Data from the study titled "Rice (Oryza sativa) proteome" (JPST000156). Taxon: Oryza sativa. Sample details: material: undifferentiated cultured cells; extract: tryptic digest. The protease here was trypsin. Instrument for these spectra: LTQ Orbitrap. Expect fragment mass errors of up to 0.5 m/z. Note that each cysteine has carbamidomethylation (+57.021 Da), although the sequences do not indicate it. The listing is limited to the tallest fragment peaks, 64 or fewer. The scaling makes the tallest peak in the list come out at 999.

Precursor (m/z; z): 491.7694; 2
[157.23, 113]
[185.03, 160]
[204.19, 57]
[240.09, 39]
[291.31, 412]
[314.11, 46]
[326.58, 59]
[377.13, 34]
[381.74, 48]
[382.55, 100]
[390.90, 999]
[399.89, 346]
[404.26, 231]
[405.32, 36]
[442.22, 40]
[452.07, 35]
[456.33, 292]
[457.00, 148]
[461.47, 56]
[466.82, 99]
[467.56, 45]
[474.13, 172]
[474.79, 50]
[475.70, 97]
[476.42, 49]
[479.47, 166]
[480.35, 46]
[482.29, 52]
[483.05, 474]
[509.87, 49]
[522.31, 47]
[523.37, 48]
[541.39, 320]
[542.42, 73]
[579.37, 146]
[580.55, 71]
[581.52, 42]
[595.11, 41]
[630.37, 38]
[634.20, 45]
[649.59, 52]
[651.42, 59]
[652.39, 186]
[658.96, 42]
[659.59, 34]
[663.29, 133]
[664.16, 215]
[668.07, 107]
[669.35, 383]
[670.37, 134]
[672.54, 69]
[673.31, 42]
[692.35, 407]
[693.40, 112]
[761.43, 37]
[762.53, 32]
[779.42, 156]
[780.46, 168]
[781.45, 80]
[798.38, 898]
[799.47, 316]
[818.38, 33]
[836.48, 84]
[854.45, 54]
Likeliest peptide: ALEQHLSGK
P(correct): 0.99
Theoretical neutral mass: 981.5243 Da
Explained intensity: 64%
Cleavages seen: 8 of 8
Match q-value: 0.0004
Precursor neutral mass: 981.524 Da
Fragment matches:
| m/z | ion |
|---|---|
| 157.23 | a2 |
| 185.03 | b2 |
| 204.19 | y2 |
| 291.31 | y3 |
| 314.11 | b3 |
| 399.89 | y7^2 |
| 404.26 | y4 |
| 405.32 | y4 iso1 |
| 442.22 | b4 |
| 456.33 | y8^2 |
| 483.05 | precursor-H2O^2 |
| 523.37 | y5-H2O |
| 541.39 | y5 |
| 542.42 | y5 iso1 |
| 579.37 | b5 |
| 580.55 | b5 iso1 |
| 651.42 | y6-H2O |
| 652.39 | y6-NH3 |
| 669.35 | y6 |
| 670.37 | y6 iso1 |
| 692.35 | b6 |
| 693.40 | b6 iso1 |
| 761.43 | b7-H2O |
| 779.42 | b7 |
| 780.46 | y7-H2O |
| 781.45 | y7-H2O iso1 |
| 798.38 | y7 |
| 799.47 | y7 iso1 |
| 818.38 | b8-H2O |
| 836.48 | b8 |